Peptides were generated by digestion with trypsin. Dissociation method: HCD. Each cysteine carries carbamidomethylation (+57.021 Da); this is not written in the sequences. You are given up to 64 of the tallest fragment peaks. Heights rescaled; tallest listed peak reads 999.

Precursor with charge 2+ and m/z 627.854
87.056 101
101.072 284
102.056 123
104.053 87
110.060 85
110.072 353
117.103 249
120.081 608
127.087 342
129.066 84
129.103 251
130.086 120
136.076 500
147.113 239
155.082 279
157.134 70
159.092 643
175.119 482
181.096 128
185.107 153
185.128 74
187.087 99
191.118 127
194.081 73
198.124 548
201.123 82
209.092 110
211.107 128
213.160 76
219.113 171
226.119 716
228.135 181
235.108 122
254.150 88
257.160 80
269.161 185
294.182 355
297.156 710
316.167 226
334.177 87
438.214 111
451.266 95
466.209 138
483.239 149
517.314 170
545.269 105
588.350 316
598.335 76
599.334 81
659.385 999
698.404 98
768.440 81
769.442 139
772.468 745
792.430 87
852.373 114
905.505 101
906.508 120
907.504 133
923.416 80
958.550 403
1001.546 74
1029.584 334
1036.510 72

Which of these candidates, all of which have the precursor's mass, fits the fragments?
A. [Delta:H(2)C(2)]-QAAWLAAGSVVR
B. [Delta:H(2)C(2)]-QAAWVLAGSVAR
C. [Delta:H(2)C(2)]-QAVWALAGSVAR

Final answer: A, [Delta:H(2)C(2)]-QAAWLAAGSVVR. How many b and y ions match? 11 for A, 8 for B and 4 for C.

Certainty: good
Fragment ions: 101.072 [imm Q], 127.087 [a1], 129.066 [int(AG)], 155.082 [b1], 157.134 [int(LA-CO)], 159.092 [imm W], 175.119 [y1], 185.128 [int(LA)], 198.124 [a2], 209.092 [b2-NH3], 226.119 [b2], 257.160 [y2-NH3], 269.161 [a3], 297.156 [b3], 466.209 [b4-NH3], 483.239 [b4], 517.314 [y5], 588.350 [y6], 659.385 [y7], 772.468 [y8], 958.550 [y9], 1029.584 [y10]